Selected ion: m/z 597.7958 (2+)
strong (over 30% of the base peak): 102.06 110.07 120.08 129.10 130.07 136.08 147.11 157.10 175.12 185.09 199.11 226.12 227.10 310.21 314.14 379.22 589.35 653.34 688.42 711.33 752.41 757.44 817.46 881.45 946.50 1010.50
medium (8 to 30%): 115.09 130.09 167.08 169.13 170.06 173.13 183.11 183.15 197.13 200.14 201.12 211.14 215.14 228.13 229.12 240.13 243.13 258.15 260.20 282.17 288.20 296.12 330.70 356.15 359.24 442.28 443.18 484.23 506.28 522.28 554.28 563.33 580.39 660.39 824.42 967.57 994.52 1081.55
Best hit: SPEEVFM(ox)AIR
Match probability: 0.99
Modifications: oxidation on M7
Chemical formula: C52H83N13O17S
Precursor mass error: +1.7 ppm
Backbone bonds with an ion: 9 of 9
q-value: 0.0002
From protein: Neurofibromin (NF1, P21359)
Location: 2355-2364
Protein's organism: Homo sapiens
Observed mass: 1193.577 Da
Order taken from the database: none
Interpreted peaks: 175.12 [y1] | 157.10 [a2] | 185.09 [b2] | 817.46 [y7-CH4SO] | 589.35 [y5-CH4SO] | 120.08 [imm F] | 946.50 [y8-CH4SO] | 688.42 [y6-CH4SO] | 653.34 [y5] | 881.45 [y7] | 1010.50 [y8] | 102.06 [imm E] | 752.41 [y6] | 314.14 [b3] | 356.15 [int(PEE)] | 443.18 [b4] | 296.12 [b3-H2O] | 359.24 [y3] | 442.28 [y4-CH4SO] | 506.28 [y4] | 288.20 [y2] | 554.28 [y9²⁺] | 522.28 [y9-CH4SO²⁺] | 167.08 [b2-H2O]

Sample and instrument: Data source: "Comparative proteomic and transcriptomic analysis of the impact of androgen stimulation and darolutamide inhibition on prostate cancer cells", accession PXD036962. The biological material was derived from Homo sapiens. Protease used: trypsin. Data were collected with HCD fragmentation on Q Exactive Plus.